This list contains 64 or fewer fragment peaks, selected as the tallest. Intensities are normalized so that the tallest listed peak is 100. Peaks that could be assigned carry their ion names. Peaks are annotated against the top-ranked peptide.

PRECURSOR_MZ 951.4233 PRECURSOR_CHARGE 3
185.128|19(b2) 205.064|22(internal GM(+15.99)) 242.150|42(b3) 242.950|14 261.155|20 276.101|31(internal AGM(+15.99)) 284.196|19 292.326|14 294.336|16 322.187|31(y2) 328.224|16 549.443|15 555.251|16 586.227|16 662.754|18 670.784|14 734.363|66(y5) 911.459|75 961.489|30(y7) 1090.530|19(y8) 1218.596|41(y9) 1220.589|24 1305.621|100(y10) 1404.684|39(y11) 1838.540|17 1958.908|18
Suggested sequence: IAGM(+15.99)IDESM(+15.99)DTDHVSQEVQPWEFR
Confidence: fairly high
Modifications: oxidation on M4 and oxidation on M9
Elemental formula: C121H182N32O44S2
Calculated mass: 2851.2429 Da
Precursor error: +1.8 ppm
Share of listed intensity explained: 58%
Cleavages seen: 9 of 23
Source protein: Zinc metalloprotease (CT0124, Q8KG44)
Residues: 73-96
Taxon: Chlorobaculum tepidum

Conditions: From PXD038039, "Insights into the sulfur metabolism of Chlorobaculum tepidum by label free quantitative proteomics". In terms of species, the sample is from Chlorobaculum tepidum TLS. Recorded for this sample: material: whole cell lysate; time: 20 hours post incubation. Enzyme: trypsin. Note that fragmentation was by HCD.